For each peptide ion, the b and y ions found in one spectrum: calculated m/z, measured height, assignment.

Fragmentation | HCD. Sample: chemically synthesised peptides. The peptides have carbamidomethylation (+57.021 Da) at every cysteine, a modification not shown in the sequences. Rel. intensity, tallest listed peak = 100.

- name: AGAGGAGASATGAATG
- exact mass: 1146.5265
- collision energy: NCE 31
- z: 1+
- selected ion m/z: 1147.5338
|mass/charge|height|assignment|
|---|---|---|
|257.124|19|b4|
|314.146|57|b5|
|385.183|78|b6|
|442.204|81|b7|
|477.230|46|y6|
|513.242|100|b8|
|600.274|70|b9|
|635.299|63|y8|
|671.311|74|b10|
|772.358|76|b11|
|829.380|31|b12|
|900.417|73|b13|
|971.454|53|b14|

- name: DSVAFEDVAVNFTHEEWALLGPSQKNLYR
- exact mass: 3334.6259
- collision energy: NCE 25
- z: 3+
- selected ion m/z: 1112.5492
|mass/charge|height|assignment|
|---|---|---|
|175.119|14|y1|
|203.066|18|b2|
|302.135|80|b3|
|338.182|6|y2|
|373.172|90|b4|
|451.266|4|y3|
|503.277|20|y8^2|
|520.240|23|b5|
|531.788|30|y9^2|
|565.309|8|y4|
|588.330|15|y10^2|
|644.872|9|y11^2|
|649.283|14|b6|
|680.391|7|y12^2|
|693.404|7|y5|
|764.310|22|b7|
|773.430|5|y13^2|
|821.463|1|y6|
|863.378|15|b8|
|895.897|3|b16^2|
|902.473|5|y15^2|
|908.495|4|y7|
|934.415|17|b9|
|971.003|11|y16^2|
|1005.548|43|y8|
|1021.526|16|y17^2|
|1024.455|9|b18^2|
|1033.484|7|b10|
|1062.569|100|y9|
|1095.061|13|y18^2|
|1137.539|2|b20^2|
|1152.082|48|y19^2|
|1175.653|31|y10|
|1201.616|33|y20^2|
|1237.135|54|y21^2|
|1286.669|16|y22^2|
|1288.737|16|y11|
|1294.595|2|b12|
|1344.182|29|y23^2|
|1359.774|9|y12|
|1408.704|31|y24^2|
|1482.238|22|y25^2|
|1517.756|10|y26^2|
|1545.854|5|y13|
|1674.896|4|y14|

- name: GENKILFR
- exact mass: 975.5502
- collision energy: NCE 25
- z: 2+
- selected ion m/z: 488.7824
|mass/charge|height|assignment|
|---|---|---|
|175.119|15|y1|
|187.071|22|b2|
|301.114|11|b3|
|322.187|21|y2|
|328.192|1|b6^2|
|338.729|6|y5^2|
|395.750|94|y6^2|
|429.209|10|b4|
|435.271|69|y3|
|460.272|5|y7^2|
|542.293|23|b5|
|548.355|100|y4|
|655.377|9|b6|
|676.450|22|y5|
|790.493|21|y6|
|802.446|4|b7|

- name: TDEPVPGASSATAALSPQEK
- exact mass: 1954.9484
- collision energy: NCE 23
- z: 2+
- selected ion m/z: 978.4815
|mass/charge|height|assignment|
|---|---|---|
|147.113|1|y1|
|217.082|3|b2|
|276.155|1|y2|
|346.124|15|b3|
|443.177|17|b4|
|501.267|21|y4|
|542.246|89|b5|
|588.299|24|y5|
|639.298|2|b6|
|696.320|2|b7|
|701.383|5|y6|
|707.862|81|y15^2|
|757.396|1|y16^2|
|767.357|13|b8|
|772.420|8|y7|
|805.923|58|y17^2|
|843.457|4|y8|
|854.389|4|b9|
|870.444|12|y18^2|
|941.421|2|b10|
|944.505|5|y9|
|1012.458|3|b11|
|1015.542|3|y10|
|1102.574|6|y11|
|1113.506|2|b12|
|1184.543|4|b13|
|1189.606|15|y12|
|1255.580|3|b14|
|1260.643|2|y13|
|1317.664|4|y14|
|1368.664|10|b15|
|1414.717|100|y15|
|1455.696|6|b16|
|1513.786|1|y16|

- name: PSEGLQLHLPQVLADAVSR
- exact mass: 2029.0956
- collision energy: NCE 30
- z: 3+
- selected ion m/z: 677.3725
|mass/charge|height|assignment|
|---|---|---|
|175.119|7|y1|
|185.092|23|b2|
|314.135|7|b3|
|431.725|67|b8^2|
|432.257|17|y4|
|488.267|39|b9^2|
|528.296|100|y10^2|
|547.283|19|y5|
|584.838|10|y11^2|
|600.822|37|b11^2|
|612.299|11|b6|
|618.321|45|y6|
|650.356|27|b12^2|
|653.367|16|y12^2|
|725.383|9|b7|
|731.405|49|y7|
|799.930|10|b15^2|
|830.473|40|y8|
|830.481|40|y15^2|
|858.991|23|y16^2|
|862.442|18|b8|
|923.513|38|y17^2|
|958.532|20|y9|
|967.029|67|y18^2|
|975.526|43|b9|
|1055.584|92|y10|
|1168.668|9|y11|

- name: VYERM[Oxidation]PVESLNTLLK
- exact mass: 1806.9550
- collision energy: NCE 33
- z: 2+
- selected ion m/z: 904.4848
|mass/charge|height|assignment|
|---|---|---|
|147.113|100|y1|
|260.197|92|y2|
|263.139|19|b2|
|373.281|26|y3|
|392.182|10|b3|
|474.329|21|y4|
|510.745|10|b8^2|
|548.283|31|b4|
|554.261|19|b9^2|
|588.372|25|y5|
|610.803|15|b10^2|
|667.824|33|b11^2|
|695.318|25|b5|
|718.348|60|b12^2|
|788.488|20|y7|
|891.439|25|b7|
|1020.482|42|b8|
|1107.514|32|b9|
|1113.651|33|y10|
|1220.598|35|b10|
|1334.641|18|b11|
|1435.689|26|b12|
|1548.773|22|b13|
|1661.857|14|b14|

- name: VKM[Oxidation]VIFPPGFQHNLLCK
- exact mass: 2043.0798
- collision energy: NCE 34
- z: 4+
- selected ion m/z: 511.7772
|mass/charge|height|assignment|
|---|---|---|
|147.113|37|y1|
|228.171|6|b2|
|294.183|6|b5^2|
|307.143|30|y2|
|375.206|5|b3|
|392.710|4|y6^2|
|405.210|6|y10^3|
|420.228|11|y3|
|437.561|26|y11^3|
|474.274|16|b4|
|530.274|7|y8^2|
|533.312|6|y4|
|558.785|16|y9^2|
|566.815|11|b10^2|
|587.359|23|b5|
|607.311|100|y10^2|
|633.332|9|b16^3|
|647.354|14|y5|
|655.837|49|y11^2|
|734.427|16|b6|
|784.413|10|y6|
|912.472|4|y7|
|1116.562|6|y9|
|1213.615|6|y10|

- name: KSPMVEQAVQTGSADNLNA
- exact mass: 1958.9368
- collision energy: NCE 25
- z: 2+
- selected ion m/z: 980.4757
|mass/charge|height|assignment|
|---|---|---|
|204.098|12|y2|
|216.134|11|b2|
|317.182|9|y3|
|431.225|5|y4|
|444.228|6|b4|
|543.296|22|b5|
|617.289|3|y6|
|672.335|16|b13^2|
|672.339|16|b6|
|704.321|4|y7|
|761.342|14|y8|
|765.367|13|b15^2|
|800.397|20|b7|
|822.388|30|b16^2|
|862.390|22|y9|
|871.434|28|b8|
|878.930|100|b17^2|
|935.952|29|b18^2|
|970.503|62|b9|
|990.449|23|y10|
|1089.517|6|y11|
|1098.561|37|b10|
|1160.554|3|y12|
|1199.609|19|b11|
|1256.630|7|b12|
|1343.662|6|b13|
|1414.699|6|b14|
|1417.655|3|y14|

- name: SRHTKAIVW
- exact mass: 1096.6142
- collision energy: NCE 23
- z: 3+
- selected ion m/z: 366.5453
|mass/charge|height|assignment|
|---|---|---|
|191.103|2|b3^2|
|205.097|57|y1|
|241.627|1|b4^2|
|244.140|3|b2|
|304.166|5|y2|
|305.675|3|b5^2|
|341.193|11|b6^2|
|381.199|4|b3|
|397.735|43|b7^2|
|447.269|100|b8^2|
|482.247|7|b4|
|610.342|6|b5|
|681.379|8|b6|
|794.463|4|b7|

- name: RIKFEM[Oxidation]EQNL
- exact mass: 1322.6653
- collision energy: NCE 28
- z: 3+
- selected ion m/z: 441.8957
|mass/charge|height|assignment|
|---|---|---|
|132.102|84|y1|
|246.145|6|y2|
|270.192|44|b2|
|273.182|6|b4^2|
|337.703|10|b5^2|
|398.287|63|b3|
|411.221|44|b6^2|
|475.742|100|b7^2|
|539.771|39|b8^2|
|545.356|32|b4|
|596.793|30|b9^2|
|674.398|82|b5|
|821.434|20|b6|
|950.476|14|b7|

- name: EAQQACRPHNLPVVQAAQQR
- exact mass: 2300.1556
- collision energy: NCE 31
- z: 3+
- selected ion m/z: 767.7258
|mass/charge|height|assignment|
|---|---|---|
|329.146|7|b3|
|457.204|4|b4|
|498.783|20|y9^2|
|502.273|6|y4|
|539.746|16|b9^2|
|555.325|4|y10^2|
|573.310|18|y5|
|596.767|55|b10^2|
|653.309|43|b11^2|
|701.369|26|y6|
|701.836|5|b12^2|
|751.370|7|b13^2|
|800.437|27|y7|
|800.904|4|b14^2|
|807.453|4|y14^2|
|844.373|7|b7|
|864.934|6|b15^2|
|887.468|17|y15^2|
|899.506|10|y8|
|922.987|34|y16^2|
|987.016|21|y17^2|
|996.559|100|y9|
|1051.045|7|y18^2|
|1078.485|4|b9|
|1086.564|4|y19^2|
|1109.643|10|y10|
|1192.528|5|b10|
|1223.686|5|y11|
|1305.612|11|b11|